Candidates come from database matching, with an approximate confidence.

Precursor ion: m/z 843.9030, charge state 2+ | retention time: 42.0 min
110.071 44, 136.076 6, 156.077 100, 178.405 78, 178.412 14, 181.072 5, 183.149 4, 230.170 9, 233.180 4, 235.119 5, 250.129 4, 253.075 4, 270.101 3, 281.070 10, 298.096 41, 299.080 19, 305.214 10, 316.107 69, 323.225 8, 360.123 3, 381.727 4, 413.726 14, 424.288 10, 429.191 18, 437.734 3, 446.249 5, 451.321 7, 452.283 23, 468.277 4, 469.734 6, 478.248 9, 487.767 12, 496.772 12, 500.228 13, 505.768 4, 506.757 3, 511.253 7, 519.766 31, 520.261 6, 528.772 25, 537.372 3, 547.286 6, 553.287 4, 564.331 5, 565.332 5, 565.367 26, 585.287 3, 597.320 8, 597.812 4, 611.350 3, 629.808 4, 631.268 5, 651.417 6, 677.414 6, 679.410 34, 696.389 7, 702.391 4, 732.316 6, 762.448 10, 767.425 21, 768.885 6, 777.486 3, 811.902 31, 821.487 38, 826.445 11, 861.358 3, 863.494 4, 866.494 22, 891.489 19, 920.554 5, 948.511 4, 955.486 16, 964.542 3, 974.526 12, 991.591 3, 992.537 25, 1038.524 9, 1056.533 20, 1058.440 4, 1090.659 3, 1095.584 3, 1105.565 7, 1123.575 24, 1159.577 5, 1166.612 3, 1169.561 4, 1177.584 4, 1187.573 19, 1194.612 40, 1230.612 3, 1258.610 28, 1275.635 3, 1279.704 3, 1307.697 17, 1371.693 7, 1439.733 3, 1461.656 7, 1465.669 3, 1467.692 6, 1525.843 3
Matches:
- [+304.2071]-FLNM[+15.9949]ETMALC[+57.0215]H, probability 99%
Modifications: a TMTpro tag on the N-terminus, oxidation on M4 and carbamidomethylation on C10 | Monoisotopic mass: 1685.7900 Da | Intensity explained: 56% | Bond coverage: 10 of 10 | Protein: Calcineurin B homologous protein 3 (TESC, Q96BS2) | Protein positions: 204-214 | Taxon: Homo sapiens | Neutral mass: 1685.791 Da
Fragment assignments: immonium H 110.071, y1 156.077, y2-H2O 298.096, tag ion 305.214, y2 316.107, a1 424.288, y3 429.191, b1 452.283, y4 500.228, a2 537.372, b2 565.367, y5 631.268, a3 651.417, b3 679.410, y6 732.316, b4-CH4SO 762.448, precursor-CH4SO^2 811.902, b4 826.445, y7 861.358, b5-CH4SO 891.489, b5 955.486, b6-CH4SO 992.537, b6-H2O 1038.524, b6 1056.533, y9-CH4SO 1058.440, b7-CH4SO 1123.575, a7 1159.577, b7-H2O 1169.561, b7 1187.573, b8-CH4SO 1194.612, a8 1230.612, b8 1258.610, b9-CH4SO 1307.697, b9 1371.693

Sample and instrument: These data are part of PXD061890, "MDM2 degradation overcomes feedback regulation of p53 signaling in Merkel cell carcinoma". organism=Homo sapiens. Proteins were proteolysed with trypsin. Mass spectrometer Orbitrap Fusion Lumos, fragmentation HCD.